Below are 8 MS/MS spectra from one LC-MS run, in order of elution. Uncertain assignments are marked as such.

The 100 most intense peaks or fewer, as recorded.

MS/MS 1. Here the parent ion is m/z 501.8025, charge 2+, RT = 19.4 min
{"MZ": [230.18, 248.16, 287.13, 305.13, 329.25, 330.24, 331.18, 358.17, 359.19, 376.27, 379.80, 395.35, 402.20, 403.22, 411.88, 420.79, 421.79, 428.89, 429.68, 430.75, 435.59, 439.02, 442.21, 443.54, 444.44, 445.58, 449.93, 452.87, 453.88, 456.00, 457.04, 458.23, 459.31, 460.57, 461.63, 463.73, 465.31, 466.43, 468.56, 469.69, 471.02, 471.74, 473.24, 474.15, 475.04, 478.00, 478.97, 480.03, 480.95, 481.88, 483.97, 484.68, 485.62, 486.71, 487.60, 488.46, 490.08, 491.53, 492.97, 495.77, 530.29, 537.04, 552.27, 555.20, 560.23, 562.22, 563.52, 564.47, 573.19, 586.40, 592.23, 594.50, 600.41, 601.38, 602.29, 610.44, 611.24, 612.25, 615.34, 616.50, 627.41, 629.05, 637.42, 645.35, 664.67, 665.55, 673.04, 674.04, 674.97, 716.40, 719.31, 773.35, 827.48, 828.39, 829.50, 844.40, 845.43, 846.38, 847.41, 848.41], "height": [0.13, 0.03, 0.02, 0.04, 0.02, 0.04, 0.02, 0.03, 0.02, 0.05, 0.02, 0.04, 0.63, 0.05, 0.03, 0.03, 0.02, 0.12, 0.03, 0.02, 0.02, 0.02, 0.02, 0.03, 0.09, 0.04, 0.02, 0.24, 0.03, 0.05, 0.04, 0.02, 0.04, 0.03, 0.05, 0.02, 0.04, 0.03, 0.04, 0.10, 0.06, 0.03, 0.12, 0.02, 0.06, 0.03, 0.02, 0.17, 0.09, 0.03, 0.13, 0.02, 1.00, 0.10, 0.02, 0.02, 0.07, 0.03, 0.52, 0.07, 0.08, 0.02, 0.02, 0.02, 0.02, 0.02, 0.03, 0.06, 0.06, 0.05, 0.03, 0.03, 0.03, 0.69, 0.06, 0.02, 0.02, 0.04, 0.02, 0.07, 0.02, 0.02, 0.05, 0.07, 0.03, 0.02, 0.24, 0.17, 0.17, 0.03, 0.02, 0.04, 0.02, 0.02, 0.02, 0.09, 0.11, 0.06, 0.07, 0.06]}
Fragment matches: 459.31 y3 +QRR | 530.29 y4 +A | 601.38 y5 +A | 402.20 b2 +[TMT6plex]-AT | 473.24 b3 +A | 828.39 b6 +AQR | 492.97 precursor-H2O 2+ | 403.22 b2 isotope | 474.15 b3 isotope | 602.29 y5 isotope
Rank 1: [TMT6plex]-ATAAQRR - 0.45; else [TMT6plex]-TAAQARR - 0.15
Different peptides fit this precursor.
Neutral mass: 1001.590 Da

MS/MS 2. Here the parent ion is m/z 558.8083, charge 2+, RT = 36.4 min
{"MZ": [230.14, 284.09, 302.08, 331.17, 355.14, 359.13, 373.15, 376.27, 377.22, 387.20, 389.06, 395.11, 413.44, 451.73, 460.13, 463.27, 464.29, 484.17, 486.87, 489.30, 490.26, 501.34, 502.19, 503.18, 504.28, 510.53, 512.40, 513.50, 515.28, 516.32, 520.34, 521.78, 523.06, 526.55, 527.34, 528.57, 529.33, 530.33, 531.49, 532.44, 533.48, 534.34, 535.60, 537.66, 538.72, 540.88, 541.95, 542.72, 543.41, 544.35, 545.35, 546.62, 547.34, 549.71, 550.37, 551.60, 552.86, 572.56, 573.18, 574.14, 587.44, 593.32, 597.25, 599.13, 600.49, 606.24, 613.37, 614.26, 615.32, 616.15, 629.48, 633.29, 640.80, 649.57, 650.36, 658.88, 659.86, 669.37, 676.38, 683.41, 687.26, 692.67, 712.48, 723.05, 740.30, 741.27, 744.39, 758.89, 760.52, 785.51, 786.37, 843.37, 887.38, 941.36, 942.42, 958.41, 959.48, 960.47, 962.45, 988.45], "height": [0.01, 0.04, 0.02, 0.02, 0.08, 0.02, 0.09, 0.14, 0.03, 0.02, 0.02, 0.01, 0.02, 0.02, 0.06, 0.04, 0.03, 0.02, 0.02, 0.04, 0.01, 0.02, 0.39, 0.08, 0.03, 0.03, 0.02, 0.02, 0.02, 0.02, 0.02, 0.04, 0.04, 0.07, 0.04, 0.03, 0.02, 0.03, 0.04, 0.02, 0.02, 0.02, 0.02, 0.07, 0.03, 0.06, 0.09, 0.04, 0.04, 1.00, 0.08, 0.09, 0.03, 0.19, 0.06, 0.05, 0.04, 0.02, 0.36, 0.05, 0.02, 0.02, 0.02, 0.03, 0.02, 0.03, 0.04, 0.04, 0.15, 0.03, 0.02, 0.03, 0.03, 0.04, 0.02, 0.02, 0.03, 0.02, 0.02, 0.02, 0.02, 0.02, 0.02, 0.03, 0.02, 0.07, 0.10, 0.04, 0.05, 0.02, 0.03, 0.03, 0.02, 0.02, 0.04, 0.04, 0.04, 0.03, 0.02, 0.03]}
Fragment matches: 376.27 y1 +K[TMT6plex] | 544.35 y3 +PA | 615.32 y4 +A | 744.39 y5 +E | 373.15 b4 | 502.19 b5 +E | 573.18 b6 +A | 741.27 b8 +PA | 284.09 b3-H2O | 355.14 b4-H2O | 549.71 precursor-H2O 2+ | 377.22 y1 isotope | 503.18 b5 isotope | 545.35 y3 isotope | 574.14 b6 isotope | 616.15 y4 isotope
Rank 1: [Acetyl]-ATSAEAPAK[TMT6plex] - 0.98
PTMs: acetylation on the N-terminus and a TMT 6/10/11-plex tag on K9 | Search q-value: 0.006 | Neutral mass: 1115.602 Da

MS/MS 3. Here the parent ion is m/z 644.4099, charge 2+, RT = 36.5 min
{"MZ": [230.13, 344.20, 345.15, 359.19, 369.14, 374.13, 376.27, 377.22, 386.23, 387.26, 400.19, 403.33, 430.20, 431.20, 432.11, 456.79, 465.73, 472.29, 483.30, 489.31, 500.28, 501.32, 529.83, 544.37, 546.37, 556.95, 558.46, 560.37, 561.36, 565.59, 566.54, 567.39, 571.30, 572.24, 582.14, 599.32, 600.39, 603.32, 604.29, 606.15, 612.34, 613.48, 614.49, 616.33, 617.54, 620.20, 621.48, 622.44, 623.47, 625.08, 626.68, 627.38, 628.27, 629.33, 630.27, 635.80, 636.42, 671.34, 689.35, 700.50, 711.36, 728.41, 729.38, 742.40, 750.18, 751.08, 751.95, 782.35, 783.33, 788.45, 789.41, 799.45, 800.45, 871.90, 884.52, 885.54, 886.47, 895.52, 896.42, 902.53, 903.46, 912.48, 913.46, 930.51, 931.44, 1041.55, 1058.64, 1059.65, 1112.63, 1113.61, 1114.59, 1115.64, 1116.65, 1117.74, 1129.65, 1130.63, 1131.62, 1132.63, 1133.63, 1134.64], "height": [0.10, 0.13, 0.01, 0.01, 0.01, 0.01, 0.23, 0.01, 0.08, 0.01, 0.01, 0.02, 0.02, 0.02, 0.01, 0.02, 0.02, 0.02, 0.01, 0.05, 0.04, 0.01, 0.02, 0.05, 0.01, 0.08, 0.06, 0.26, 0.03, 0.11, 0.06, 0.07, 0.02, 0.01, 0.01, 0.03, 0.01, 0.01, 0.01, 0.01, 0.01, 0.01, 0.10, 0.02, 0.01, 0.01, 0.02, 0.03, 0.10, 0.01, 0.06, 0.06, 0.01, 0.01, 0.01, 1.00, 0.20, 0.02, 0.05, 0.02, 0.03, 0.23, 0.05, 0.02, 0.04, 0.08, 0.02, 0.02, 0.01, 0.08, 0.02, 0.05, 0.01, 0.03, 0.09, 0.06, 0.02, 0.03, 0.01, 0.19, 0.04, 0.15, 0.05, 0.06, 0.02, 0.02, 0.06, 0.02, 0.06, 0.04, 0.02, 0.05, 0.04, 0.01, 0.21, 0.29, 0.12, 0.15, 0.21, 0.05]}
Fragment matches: 376.27 y1 +K[TMT6plex] | 489.31 y2 +I | 560.37 y3 +A | 689.35 y4 +E | 788.45 y5 +V | 902.53 y6 +N | 386.23 b1 +[TMT6plex]-R | 500.28 b2 +N | 599.32 b3 +V | 728.41 b4 +E | 799.45 b5 +A | 912.48 b6 +I | 671.34 y4-H2O | 711.36 b4-NH3 | 895.52 b6-NH3 | 884.52 y6-H2O or a6 | 635.80 precursor-H2O 2+ | 377.22 y1 isotope | 387.26 b1 isotope | 501.32 b2 isotope | 561.36 y3 isotope | 600.39 b3 isotope | 729.38 b4 isotope | 789.41 y5 isotope | 800.45 b5 isotope | 896.42 b6-NH3 isotope | 903.46 y6 isotope | 913.46 b6 isotope
Rank 1: [TMT6plex]-RNVEAIK[TMT6plex] - 0.99
PTMs: a TMT 6/10/11-plex tag on the N-terminus and a TMT 6/10/11-plex tag on K7 | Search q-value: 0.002 | Neutral mass: 1286.805 Da

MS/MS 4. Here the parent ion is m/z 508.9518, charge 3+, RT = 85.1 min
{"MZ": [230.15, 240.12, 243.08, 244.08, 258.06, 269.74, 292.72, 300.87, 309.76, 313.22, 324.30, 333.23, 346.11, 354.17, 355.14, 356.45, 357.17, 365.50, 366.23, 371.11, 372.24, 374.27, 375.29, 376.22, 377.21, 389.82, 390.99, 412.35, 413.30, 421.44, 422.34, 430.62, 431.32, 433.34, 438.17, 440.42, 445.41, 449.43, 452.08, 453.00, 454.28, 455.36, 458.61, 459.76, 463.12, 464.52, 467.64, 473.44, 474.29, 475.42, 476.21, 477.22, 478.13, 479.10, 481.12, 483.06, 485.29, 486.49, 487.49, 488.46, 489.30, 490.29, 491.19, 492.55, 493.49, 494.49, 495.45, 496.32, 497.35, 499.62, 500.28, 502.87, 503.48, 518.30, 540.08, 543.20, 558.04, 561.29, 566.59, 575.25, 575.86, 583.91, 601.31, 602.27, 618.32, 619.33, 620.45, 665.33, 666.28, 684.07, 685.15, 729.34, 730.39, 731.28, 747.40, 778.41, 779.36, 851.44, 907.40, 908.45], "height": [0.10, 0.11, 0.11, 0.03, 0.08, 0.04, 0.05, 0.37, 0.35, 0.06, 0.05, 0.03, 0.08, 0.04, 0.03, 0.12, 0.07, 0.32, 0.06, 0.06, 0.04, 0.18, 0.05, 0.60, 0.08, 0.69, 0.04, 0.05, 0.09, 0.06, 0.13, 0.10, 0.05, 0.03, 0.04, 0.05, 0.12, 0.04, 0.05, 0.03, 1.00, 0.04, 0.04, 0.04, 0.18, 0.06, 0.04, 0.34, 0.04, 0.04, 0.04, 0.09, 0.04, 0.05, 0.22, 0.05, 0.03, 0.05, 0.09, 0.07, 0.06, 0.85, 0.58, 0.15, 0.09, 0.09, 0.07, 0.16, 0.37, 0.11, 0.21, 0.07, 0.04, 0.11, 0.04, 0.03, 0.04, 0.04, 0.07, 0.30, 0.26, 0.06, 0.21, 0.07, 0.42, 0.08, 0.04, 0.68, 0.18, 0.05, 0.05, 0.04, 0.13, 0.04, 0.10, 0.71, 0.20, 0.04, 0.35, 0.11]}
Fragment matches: 376.22 y1 +K[TMT6plex] | 490.29 y2 +N | 618.32 y3 +Q | 309.76 y3 2+ | 747.40 y4 +E | 374.27 y4 2+ | 430.62 y5 2+ +L | 665.33 b4 | 778.41 b5 +L | 389.82 b5 2+ | 907.40 b6 +E | 454.28 b6 2+ | 575.25 b8 2+ +QN | 601.31 y3-NH3 | 730.39 y4-NH3 | 500.28 b3-H2O | 445.41 b6-H2O 2+ | 518.30 b3 or b7 2+ | 377.21 y1 isotope | 602.27 y3-NH3 isotope | 619.33 y3 isotope | 666.28 b4 isotope | 731.28 y4-NH3 isotope | 779.36 b5 isotope | 908.45 b6 isotope
Rank 1: [TMT6plex]-NSSFLEQNK[TMT6plex] - 0.99
PTMs: a TMT 6/10/11-plex tag on the N-terminus and a TMT 6/10/11-plex tag on K9 | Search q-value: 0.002 | Neutral mass: 1523.834 Da

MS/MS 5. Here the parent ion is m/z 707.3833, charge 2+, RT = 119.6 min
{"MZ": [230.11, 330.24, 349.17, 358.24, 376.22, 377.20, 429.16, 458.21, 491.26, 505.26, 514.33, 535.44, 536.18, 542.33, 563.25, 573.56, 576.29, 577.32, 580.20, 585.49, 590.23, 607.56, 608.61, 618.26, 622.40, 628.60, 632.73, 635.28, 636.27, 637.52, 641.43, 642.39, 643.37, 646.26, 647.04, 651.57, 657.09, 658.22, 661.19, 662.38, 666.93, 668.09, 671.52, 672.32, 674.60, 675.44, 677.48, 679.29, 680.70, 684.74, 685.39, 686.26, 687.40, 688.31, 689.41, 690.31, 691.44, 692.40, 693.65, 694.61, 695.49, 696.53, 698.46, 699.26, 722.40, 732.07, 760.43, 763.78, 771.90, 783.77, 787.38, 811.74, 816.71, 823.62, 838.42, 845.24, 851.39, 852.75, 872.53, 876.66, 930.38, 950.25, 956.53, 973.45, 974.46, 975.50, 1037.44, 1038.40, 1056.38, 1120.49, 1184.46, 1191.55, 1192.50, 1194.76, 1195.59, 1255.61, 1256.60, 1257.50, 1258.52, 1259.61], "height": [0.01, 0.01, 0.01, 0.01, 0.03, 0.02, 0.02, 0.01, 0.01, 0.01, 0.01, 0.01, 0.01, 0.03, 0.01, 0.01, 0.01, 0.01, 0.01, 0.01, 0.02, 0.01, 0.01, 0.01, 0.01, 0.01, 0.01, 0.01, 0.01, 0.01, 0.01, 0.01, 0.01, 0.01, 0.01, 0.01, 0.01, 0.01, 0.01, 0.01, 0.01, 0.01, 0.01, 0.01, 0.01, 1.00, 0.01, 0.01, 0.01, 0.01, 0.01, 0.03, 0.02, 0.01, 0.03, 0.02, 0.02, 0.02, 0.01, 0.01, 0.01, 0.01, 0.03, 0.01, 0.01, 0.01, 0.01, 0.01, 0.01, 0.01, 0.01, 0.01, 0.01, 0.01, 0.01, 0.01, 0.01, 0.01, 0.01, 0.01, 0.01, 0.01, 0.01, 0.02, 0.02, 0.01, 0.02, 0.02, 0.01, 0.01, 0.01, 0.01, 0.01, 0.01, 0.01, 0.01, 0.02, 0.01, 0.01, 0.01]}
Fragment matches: 376.22 y1 +K[TMT6plex] | 1038.40 b6 | 686.26 y4-H2O | 698.46 precursor-H2O 2+ | 687.40 y4-H2O isotope
Rank 1: [TMT6plex]-FWM[Oxidation]QAEK[TMT6plex] - 0.90
PTMs: a TMT 6/10/11-plex tag on the N-terminus, oxidation on M3 and a TMT 6/10/11-plex tag on K7 | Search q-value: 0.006 | Neutral mass: 1412.752 Da

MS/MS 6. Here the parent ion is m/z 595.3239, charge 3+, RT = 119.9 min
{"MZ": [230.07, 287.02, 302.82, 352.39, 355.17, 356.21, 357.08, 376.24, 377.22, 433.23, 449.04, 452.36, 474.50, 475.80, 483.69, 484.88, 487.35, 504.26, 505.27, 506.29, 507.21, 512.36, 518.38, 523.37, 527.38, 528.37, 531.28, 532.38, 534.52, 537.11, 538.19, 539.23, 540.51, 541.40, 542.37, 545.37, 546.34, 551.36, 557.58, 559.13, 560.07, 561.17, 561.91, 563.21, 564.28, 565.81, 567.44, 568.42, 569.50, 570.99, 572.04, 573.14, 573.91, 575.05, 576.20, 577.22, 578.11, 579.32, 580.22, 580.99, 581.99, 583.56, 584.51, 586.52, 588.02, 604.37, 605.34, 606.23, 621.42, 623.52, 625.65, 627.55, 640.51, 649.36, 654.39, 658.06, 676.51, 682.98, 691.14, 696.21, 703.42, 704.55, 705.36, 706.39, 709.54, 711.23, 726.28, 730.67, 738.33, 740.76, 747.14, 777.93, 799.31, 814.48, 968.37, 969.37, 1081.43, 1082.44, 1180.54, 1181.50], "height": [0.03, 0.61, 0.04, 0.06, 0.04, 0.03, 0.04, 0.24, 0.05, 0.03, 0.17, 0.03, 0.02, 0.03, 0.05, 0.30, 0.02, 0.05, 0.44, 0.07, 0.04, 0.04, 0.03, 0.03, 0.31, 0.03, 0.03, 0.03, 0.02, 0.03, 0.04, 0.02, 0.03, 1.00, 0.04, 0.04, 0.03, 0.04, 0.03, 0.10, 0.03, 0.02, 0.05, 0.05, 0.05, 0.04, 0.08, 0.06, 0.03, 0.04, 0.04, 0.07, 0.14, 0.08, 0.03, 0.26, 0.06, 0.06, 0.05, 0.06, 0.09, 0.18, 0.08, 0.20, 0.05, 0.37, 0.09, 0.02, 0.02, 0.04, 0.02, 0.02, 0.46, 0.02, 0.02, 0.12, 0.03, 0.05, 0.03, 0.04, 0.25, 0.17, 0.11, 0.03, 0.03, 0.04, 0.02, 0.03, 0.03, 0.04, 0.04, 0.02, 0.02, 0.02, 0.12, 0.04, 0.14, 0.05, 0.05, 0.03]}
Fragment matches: 376.24 y1 +K[TMT6plex] | 505.27 y2 +E | 604.37 y3 +V | 703.42 y4 +V | 968.37 b6 | 484.88 b6 2+ | 1081.43 b7 +I | 541.40 b7 2+ | 1180.54 b8 +V | 640.51 b9 2+ +V | 581.99 b8-H2O 2+ | 377.22 y1 isotope | 506.29 y2 isotope | 605.34 y3 isotope | 969.37 b6 isotope | 1082.44 b7 isotope | 1181.50 b8 isotope
Rank 1: [TMT6plex]-SIEM[Oxidation]M[Oxidation]DIVVEK[TMT6plex] - 0.99
PTMs: a TMT 6/10/11-plex tag on the N-terminus, oxidation on M4, oxidation on M5 and a TMT 6/10/11-plex tag on K11 | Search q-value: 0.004 | Neutral mass: 1782.950 Da

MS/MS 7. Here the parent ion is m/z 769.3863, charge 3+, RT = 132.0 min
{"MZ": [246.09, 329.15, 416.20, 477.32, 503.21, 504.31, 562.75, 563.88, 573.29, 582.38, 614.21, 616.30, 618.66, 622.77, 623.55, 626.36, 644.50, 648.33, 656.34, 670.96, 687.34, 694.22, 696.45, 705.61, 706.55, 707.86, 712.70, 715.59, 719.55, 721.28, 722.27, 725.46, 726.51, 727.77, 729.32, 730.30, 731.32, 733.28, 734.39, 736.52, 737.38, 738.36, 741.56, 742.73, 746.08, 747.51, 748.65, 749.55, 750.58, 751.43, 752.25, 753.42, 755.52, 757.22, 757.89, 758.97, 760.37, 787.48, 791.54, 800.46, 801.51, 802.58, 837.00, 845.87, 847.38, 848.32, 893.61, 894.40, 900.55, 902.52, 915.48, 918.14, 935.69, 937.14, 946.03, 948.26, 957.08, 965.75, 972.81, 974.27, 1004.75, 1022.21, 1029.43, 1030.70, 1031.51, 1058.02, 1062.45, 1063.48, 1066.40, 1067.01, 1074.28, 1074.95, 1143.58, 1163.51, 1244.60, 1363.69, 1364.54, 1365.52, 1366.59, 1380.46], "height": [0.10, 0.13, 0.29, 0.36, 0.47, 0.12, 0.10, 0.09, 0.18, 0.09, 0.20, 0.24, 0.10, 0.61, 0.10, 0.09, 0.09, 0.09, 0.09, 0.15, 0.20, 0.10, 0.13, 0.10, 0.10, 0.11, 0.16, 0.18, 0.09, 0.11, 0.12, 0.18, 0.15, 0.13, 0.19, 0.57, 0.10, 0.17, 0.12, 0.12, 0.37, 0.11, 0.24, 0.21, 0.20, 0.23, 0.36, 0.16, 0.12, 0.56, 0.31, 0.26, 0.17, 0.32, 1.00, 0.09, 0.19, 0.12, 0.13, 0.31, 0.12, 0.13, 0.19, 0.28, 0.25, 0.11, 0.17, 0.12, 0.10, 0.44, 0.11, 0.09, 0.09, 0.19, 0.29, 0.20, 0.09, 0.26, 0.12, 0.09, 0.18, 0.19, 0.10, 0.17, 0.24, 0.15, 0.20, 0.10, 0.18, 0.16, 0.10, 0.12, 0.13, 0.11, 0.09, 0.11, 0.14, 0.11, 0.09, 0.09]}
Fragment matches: 246.09 y2 +AR | 416.20 y4 +GL | 503.21 y5 +S | 616.30 y6 +L | 687.34 y7 +A | 847.38 y8 +C[Carbamidomethyl] | 1062.45 y10 +NT | 1163.51 y11 +T | 582.38 y11 2+ | 696.45 y13 2+ +NN | 329.15 b1 +[TMT6plex]-V | 626.36 b4 +PTV | 915.48 b6 +EC[Carbamidomethyl] | 1029.43 b7 +N | 1143.58 b8 +N | 1244.60 b9 +T | 622.77 b9 2+ | 730.30 b11 2+ +NT | 845.87 b13 2+ +C[Carbamidomethyl]A | 902.52 b14 2+ +L | 946.03 b15 2+ +S | 1066.40 b18 2+ +GLA | 737.38 b5-H2O | 504.31 y5 isotope | 738.36 b5-H2O isotope | 848.32 y8 isotope | 1063.48 y10 isotope
Rank 1: [TMT6plex]-VPTVEC[Carbamidomethyl]NNTNTC[Carbamidomethyl]ALSGLAR - 0.90
PTMs: a TMT 6/10/11-plex tag on the N-terminus, carbamidomethylation on C6 and carbamidomethylation on C12 | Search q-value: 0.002 | Neutral mass: 2305.137 Da

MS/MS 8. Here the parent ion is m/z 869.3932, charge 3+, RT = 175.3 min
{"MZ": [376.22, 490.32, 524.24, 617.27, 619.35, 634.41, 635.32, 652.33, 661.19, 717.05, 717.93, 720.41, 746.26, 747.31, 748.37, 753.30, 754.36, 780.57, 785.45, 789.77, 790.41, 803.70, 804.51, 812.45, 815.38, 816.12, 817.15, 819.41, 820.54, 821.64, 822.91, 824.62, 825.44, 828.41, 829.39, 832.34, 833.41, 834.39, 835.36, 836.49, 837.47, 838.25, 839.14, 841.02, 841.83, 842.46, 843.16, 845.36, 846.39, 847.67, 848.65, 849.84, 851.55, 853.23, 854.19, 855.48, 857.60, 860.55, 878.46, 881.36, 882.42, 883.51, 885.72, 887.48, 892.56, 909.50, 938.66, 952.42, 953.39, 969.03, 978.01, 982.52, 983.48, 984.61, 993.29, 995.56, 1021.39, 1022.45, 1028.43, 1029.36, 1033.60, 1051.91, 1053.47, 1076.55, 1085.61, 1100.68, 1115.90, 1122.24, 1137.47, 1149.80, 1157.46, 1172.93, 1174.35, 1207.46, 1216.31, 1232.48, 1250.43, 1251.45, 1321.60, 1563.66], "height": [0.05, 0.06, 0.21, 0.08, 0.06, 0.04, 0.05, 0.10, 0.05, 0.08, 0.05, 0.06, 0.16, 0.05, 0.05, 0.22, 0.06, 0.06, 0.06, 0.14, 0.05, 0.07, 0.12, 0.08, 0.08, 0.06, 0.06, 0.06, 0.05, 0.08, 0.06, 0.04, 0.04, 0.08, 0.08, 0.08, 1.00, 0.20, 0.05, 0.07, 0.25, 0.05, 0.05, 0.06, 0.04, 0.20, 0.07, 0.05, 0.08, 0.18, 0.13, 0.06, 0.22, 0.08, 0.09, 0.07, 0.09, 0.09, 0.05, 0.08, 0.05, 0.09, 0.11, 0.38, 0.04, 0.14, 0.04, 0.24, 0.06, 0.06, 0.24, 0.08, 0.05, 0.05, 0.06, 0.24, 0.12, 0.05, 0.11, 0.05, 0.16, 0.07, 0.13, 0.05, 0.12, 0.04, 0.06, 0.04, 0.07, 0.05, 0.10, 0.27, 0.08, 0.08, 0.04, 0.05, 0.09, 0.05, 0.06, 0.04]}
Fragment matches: 524.24 y4 | 652.33 y5 +Q | 753.30 y6 +T | 881.36 y7 +Q | 1028.43 y8 +F | 887.48 y14 2+ | 619.35 b3 +[TMT6plex]-C[Carbamidomethyl]ND | 720.41 b4 +T | 833.41 b5 +I | 1321.60 b9 | 789.77 b11 2+ +QE | 978.01 b14 2+ +FQT | 1085.61 b16 2+ +QS | 815.38 b5-H2O | 1157.46 y9 or b8-NH3 | 754.36 y6 isotope | 834.39 b5 isotope | 882.42 y7 isotope | 1029.36 y8 isotope
Rank 1: [TMT6plex]-C[Carbamidomethyl]NDTIPEDFQEFQTQSFDR - 0.99
PTMs: a TMT 6/10/11-plex tag on the N-terminus and carbamidomethylation on C1 | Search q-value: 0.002 | Neutral mass: 2605.158 Da

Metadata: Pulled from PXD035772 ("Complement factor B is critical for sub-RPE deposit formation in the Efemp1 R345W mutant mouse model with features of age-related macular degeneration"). The sample was taken from Mus musculus. Proteins were subjected to digestion with trypsin. MS/MS on Orbitrap Fusion Lumos, fragmentation by CID. Fragments were measured at unit resolution, so match them within 0.5 m/z.